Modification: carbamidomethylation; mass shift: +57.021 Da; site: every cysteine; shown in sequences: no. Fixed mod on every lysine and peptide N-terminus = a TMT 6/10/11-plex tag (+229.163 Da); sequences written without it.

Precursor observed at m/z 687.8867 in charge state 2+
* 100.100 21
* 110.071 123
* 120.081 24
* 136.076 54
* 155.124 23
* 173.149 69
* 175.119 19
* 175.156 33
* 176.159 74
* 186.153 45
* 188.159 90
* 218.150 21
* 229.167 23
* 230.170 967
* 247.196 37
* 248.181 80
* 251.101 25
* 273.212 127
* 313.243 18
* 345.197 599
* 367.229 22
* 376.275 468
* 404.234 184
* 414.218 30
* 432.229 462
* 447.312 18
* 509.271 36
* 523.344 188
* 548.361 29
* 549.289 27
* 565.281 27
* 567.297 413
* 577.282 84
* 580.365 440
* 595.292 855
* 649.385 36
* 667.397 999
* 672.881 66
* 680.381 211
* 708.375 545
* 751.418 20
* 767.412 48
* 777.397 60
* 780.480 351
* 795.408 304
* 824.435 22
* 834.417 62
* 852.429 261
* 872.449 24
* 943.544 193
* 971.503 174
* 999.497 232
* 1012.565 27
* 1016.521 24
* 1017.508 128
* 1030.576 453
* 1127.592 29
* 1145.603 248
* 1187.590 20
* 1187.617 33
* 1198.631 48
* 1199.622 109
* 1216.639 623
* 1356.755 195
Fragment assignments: y1 = 376.275, y2 = 523.344, y3 = 580.365, y4 = 667.397, y5 = 780.480, y6 = 943.544, y7 = 1030.576, b1 = 345.197, b2 = 432.229, b3 = 595.292, b4 = 708.375, b5 = 795.408, b6 = 852.429, b7 = 999.497, y4-H2O = 649.385, y7-H2O = 1012.565, b2-H2O = 414.218, b3-H2O = 577.282, b5-H2O = 777.397, b6-H2O = 834.417, a2 = 404.234, a3 = 567.297, a4 = 680.381, a5 = 767.412, a6 = 824.435, a7 = 971.503, int. SY = 251.101, immonium F = 120.081, immonium Y = 136.076, intact tag = 230.170
Candidates:
* DSYISGFK | 99%
Monoisotopic mass: 1373.7597 Da
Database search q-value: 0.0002
Neutral mass: 1373.759 Da

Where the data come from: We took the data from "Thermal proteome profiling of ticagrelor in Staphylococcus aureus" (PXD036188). The sample is from Staphylococcus aureus. The sample: tmt mix: ticagrelor doses and temperatures (2D thermal proteome profiling). Protease: trypsin. The mass spectrometer was Q Exactive.